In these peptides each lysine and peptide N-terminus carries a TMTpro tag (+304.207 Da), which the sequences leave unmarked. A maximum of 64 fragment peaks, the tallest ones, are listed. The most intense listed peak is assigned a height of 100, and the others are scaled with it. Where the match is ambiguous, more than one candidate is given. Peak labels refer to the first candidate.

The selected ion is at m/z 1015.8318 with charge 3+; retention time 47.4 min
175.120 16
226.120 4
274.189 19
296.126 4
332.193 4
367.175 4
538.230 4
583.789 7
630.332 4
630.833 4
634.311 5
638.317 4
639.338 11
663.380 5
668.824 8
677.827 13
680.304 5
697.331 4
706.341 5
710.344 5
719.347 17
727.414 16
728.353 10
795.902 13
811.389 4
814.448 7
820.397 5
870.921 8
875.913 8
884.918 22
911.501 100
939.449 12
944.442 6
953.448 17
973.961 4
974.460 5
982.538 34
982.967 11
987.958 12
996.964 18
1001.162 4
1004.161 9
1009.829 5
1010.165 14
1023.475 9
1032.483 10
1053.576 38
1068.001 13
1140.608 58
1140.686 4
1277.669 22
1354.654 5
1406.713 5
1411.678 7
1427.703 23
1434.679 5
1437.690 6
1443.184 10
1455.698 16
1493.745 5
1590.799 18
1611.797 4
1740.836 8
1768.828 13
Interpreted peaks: 175.120 [y1], 226.120 [int(PQ)], 274.189 [y2], 332.193 [b3^2+], 367.175 [int(HSAA)], 538.230 [int(PSEHS)], 583.789 [b8^2+], 630.332 [y12-18^2+], 630.833 [y12-18^2+ isotope], 634.311 [b9^2+], 638.317 [int(PSPQVE)], 639.338 [y12^2+], 663.380 [b3], 668.824 [b10-18^2+], 677.827 [b10^2+], 719.347 [b11-18^2+], 727.414 [y6], 728.353 [b11^2+], 795.902 [y15^2+], 811.389 [b13-18^2+], 814.448 [y7], 820.397 [b13^2+], 875.913 [b14-18^2+], 884.918 [b14^2+], 911.501 [y8], 944.442 [b15-18^2+], 953.448 [b15^2+], 982.538 [y9], 987.958 [b16-18^2+], 996.964 [b16^2+], 1009.829 [parent-18^3+], 1010.165 [parent-17^3+], 1023.475 [b17-18^2+], 1032.483 [b17^2+], 1053.576 [y10], 1068.001 [b18^2+], 1140.608 [y11], 1277.669 [y12], 1354.654 [b10], 1406.713 [y13], 1427.703 [a11], 1437.690 [b11-18], 1455.698 [b11], 1493.745 [y14], 1590.799 [y15], 1740.836 [a14], 1768.828 [b14]
Leading candidate: SRDESASETSTPSEHSAAPSPQVEVR (very strong)
Calculated mass: 3044.4608 Da | Precursor mass error: +4.2 ppm | Explained intensity: 86% | Bond coverage: 16 of 25 | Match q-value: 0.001 | Species: Mus musculus | Precursor neutral mass: 3044.474 Da

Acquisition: The material is from Mus musculus. enzyme=trypsin. Instrument used: Orbitrap Exploris 480. Fragmentation used: HCD.